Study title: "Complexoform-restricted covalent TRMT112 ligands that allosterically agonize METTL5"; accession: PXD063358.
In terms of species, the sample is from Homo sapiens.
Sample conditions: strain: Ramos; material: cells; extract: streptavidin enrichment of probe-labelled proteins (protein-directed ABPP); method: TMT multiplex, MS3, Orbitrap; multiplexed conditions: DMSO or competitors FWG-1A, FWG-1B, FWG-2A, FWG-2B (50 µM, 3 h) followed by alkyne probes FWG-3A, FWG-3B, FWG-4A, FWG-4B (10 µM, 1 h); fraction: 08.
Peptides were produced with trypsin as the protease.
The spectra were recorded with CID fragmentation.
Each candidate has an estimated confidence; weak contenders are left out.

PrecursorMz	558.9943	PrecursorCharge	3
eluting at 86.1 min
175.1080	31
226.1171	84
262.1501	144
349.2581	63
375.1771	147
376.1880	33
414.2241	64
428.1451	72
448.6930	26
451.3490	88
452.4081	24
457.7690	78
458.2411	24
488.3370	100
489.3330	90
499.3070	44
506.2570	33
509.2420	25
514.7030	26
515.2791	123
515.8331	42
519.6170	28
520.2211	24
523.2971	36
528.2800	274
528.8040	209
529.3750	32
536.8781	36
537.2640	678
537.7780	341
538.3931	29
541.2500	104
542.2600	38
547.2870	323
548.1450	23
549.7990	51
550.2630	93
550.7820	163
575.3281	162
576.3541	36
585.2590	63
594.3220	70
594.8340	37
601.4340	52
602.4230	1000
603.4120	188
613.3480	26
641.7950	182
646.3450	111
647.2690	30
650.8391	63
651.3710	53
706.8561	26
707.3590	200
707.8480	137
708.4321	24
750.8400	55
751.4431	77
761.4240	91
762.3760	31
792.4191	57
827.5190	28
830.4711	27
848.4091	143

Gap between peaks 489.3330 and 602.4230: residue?
Difference 113.0900, in line with leucine or isoleucine (L/I) (residue mass 113.0841).

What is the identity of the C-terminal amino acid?
R, that is, arginine.

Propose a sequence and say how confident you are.
#1 (tmtpro)-LALPQSDASLLSR (confidence 99%)

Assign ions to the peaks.
y2 262.1501
y4 488.3370
y7 761.4240
y10^2 537.2640
b2 489.3330
b3 602.4230
b5 827.5190
y10-H2O^2 528.2800

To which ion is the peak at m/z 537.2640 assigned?
The peak at m/z 537.2640 is assigned to y10^2, which represents the last 10 residues (PQSDASLLSR), charge 2+.

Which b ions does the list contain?
b2, b3 and b5.